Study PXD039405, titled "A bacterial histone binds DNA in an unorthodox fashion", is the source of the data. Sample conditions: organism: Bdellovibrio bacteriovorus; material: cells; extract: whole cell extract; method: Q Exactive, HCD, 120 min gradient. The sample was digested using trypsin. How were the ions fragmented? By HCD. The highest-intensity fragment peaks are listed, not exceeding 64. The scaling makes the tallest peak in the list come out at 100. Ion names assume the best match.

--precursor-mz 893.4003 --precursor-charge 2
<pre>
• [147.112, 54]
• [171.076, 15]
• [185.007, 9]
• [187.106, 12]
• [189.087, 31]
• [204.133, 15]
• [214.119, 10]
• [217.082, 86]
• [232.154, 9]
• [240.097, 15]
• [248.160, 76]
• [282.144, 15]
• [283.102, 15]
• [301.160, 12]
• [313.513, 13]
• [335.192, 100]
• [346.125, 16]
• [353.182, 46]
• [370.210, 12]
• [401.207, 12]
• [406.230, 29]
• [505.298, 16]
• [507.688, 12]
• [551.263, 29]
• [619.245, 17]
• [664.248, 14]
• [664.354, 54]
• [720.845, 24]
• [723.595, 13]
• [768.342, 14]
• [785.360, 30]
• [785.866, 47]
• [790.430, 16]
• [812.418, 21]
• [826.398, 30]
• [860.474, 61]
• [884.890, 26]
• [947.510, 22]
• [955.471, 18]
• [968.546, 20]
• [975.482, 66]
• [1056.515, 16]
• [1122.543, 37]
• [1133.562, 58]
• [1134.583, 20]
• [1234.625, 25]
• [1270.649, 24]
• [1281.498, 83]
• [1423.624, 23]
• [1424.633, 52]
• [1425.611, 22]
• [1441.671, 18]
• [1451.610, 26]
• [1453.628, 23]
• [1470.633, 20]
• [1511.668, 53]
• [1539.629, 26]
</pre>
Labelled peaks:
* 335.19 = y3
* 217.08 = b2
* 1281.50 = b11
* 248.16 = y2
* 975.48 = y9
* 147.11 = y1
* 785.87 = y14(2+) M+1
* 1122.54 = y10
* 189.09 = a2
* 785.36 = y14(2+)
* 406.23 = y4
* 1451.61 = b13
* 884.89 = prec-NH3(2+)
* 720.85 = y13(2+)
* 812.42 = y8
* 505.30 = y5
* 346.13 = b3
* 664.25 = b6
Peptide: SEEGNFFYGVEVASTK + a sodium ion in place of a proton (+21.982 Da) (site open) (prob. 0.90)
Neutral mass: 1784.786 Da